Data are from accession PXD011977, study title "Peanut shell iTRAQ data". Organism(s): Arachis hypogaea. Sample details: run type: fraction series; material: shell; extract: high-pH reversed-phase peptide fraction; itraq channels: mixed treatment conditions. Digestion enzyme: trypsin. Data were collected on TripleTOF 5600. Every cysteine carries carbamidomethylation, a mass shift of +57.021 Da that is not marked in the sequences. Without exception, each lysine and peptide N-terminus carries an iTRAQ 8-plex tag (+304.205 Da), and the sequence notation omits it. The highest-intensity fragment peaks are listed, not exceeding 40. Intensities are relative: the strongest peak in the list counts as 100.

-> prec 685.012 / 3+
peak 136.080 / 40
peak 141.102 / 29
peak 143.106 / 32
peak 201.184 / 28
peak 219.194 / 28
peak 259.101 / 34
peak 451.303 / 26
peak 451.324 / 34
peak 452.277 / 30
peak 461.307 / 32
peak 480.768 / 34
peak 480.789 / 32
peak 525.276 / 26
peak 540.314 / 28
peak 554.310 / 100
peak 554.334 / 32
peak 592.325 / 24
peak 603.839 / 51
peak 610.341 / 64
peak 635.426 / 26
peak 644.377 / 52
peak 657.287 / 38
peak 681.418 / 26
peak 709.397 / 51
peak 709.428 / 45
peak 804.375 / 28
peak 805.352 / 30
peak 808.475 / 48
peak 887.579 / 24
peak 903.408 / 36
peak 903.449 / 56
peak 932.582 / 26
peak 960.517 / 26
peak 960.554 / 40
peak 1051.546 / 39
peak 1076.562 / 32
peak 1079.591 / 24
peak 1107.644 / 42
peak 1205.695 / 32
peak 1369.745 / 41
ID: FGTVVENVVFDEHTR
ID confidence: firm
PTMs: only the fixed ones
Formula: C85[13C]7H141N24[15N]O28
Calculated monoisotopic mass: 2052.0583 Da
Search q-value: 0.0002
Protein: phosphoenolpyruvate carboxykinase (ATP) (Ahy_A08g038631, A0A445BU86)
Protein positions: 439-453
Organism: Arachis hypogaea
Neutral mass: 2052.014 Da
Residues the ladder does not order: G2-T3, E6-N7, D11-R15
Fragment assignments: b3 = 610.34, y7 = 903.45, b5 = 808.48, b4 = 709.43, b7 = 1051.55, y5 = 657.29, b1 = 452.28, y6 = 804.38, a4 = 681.42, b3-H2O = 592.33